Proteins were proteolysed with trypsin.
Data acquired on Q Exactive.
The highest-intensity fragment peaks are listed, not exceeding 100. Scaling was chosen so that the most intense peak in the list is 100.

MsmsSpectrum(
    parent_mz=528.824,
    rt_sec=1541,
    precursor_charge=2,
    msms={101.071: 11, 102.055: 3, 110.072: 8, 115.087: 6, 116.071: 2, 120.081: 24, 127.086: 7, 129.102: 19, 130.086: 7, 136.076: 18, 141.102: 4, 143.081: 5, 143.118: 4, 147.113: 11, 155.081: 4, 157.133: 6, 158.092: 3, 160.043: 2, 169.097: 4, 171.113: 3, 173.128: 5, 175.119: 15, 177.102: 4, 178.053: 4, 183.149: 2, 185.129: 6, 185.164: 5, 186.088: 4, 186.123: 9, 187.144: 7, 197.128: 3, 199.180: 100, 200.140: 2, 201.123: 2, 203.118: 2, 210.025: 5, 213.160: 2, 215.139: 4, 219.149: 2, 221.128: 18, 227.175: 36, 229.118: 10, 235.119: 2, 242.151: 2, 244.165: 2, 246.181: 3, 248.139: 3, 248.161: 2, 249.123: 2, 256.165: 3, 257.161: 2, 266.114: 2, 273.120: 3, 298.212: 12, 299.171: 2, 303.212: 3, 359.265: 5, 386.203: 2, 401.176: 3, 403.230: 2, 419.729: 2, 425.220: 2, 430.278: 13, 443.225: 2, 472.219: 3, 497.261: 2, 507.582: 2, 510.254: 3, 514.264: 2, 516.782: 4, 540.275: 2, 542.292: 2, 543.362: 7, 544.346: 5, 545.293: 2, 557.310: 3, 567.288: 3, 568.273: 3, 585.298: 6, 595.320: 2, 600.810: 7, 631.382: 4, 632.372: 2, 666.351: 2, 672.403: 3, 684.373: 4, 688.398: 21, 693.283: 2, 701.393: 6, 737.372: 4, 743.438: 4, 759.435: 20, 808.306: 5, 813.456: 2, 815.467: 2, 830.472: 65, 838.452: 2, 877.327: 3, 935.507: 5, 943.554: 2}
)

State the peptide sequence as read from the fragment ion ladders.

At charge 2+, a precursor m/z of 528.824 gives a neutral mass of 1055.633 Da.

y ladder, starting at 19.018 for water plus a proton, read from the C-terminus:
y1 147.113: +128.095 = K
y2 246.181: +99.068 = V
y3 359.265: +113.084 = L/I
y5 544.346: +185.081 = a gap (could be A + N, or G + Q, in either order)
y6 631.382: +87.036 = S
y7 688.398: +57.016 = G
y8 759.435: +71.037 = A
y9 830.472: +71.037 = A
y10 943.554: +113.082 = L/I
Delta (MH+ - last y): 113.09 = L/I

b ions read from the N-terminal end; the starting point is a proton (1.007):
b2 227.175: +226.168 = tentatively L/I + L/I
b3 298.212: +71.037 = A

What the steps support is LLAAGS[185.081 Da]LVK; they leave the rest open. Any L could be I.

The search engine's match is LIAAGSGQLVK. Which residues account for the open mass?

185.081 = GQ (calculated 185.080)
Peptide mass: 1055.634 Da (calculated).

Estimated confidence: 99%
Peak assignments:
| m/z | ion |
|---|---|
| 101.07 | imm Q |
| 115.09 | AA-CO internal |
| 129.10 | y1-H2O |
| 130.09 | y1-NH3 |
| 143.08 | AA internal |
| 147.11 | y1 |
| 157.13 | IA-CO internal |
| 158.09 | GQ-CO internal |
| 185.13 | IA internal |
| 185.16 | LV-CO internal |
| 186.09 | GQ internal |
| 199.18 | a2 |
| 213.16 | LV internal |
| 227.18 | b2 |
| 242.15 | QL internal |
| 246.18 | y2 |
| 256.17 | IAA internal |
| 273.12 | SGQ internal |
| 298.21 | b3 |
| 299.17 | GQL internal |
| 359.27 | y3 |
| 386.20 | SGQL internal |
| 544.35 | y5 |
| 631.38 | y6 |
| 688.40 | y7 |
| 759.44 | y8 |
| 830.47 | y9 |
| 943.55 | y10 |